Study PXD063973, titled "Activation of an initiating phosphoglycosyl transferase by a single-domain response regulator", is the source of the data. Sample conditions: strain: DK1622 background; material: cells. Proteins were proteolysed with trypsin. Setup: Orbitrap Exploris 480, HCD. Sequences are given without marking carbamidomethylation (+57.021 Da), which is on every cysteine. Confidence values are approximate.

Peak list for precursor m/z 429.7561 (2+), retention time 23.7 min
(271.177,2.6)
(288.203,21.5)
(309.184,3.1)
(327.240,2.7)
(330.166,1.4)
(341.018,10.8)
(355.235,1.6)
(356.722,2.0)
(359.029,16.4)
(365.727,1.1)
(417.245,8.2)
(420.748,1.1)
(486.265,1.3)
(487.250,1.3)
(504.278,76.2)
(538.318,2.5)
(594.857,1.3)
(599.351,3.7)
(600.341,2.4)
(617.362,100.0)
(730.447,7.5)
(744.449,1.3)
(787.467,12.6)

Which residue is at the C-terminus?
R, arginine.

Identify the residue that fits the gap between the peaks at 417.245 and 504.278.
Gap of 87.033 observed, consistent with residue mass 87.032 for serine (S).

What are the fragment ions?
288.203 is y2, 417.245 is y3, 504.278 is y4, 617.362 is y5, 309.184 is y5++, 730.447 is y6, 365.727 is y6++, 787.467 is y7, 355.235 is b4, 271.177 is y2-NH3, 486.265 is y4-H2O, 487.250 is y4-NH3, 599.351 is y5-H2O, 600.341 is y5-NH3, 356.722 is y6-H2O++, 327.240 is a4, 420.748 is precursor-H2O++, 330.166 is int(LSE)

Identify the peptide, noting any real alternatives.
{"AGILSEIR": "99%"}